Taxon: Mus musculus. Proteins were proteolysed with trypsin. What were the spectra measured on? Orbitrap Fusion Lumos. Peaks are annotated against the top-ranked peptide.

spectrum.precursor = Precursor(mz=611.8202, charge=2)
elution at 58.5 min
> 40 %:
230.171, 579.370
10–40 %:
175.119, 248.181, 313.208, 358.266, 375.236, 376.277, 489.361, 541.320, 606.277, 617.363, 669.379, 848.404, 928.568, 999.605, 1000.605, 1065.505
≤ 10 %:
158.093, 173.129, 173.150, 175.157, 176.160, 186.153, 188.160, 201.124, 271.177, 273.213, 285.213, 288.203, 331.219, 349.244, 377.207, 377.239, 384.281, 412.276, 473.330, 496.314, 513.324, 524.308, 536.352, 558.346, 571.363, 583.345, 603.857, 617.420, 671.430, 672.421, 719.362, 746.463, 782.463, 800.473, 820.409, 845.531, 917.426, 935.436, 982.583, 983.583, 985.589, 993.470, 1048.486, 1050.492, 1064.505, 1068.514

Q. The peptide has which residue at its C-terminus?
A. R (arginine).

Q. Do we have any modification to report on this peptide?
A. Yes. To report: a TMT 6/10/11-plex tag on the N-terminus and oxidation on M1.

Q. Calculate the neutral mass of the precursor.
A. 1221.626 Da = 2 × (m/z − 1.00728).

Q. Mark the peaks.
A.
* 175.119 = y1 +R
* 288.203 = y2 +I
* 617.363 = y5 +LSE
* 377.207 = b1 +(+229.16)-M(+15.99)
* 606.277 = b3 +ND
* 719.362 = b4 +L
* 935.436 = b6 +SE
* 158.093 = y1-NH3
* 271.177 = y2-NH3
* 917.426 = b6-H2O
* 230.171 = tag ion

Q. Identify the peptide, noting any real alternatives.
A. (+229.16)-M(+15.99)NDLSEIR (prob. 95%)

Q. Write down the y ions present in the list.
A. y1, y2 and y5.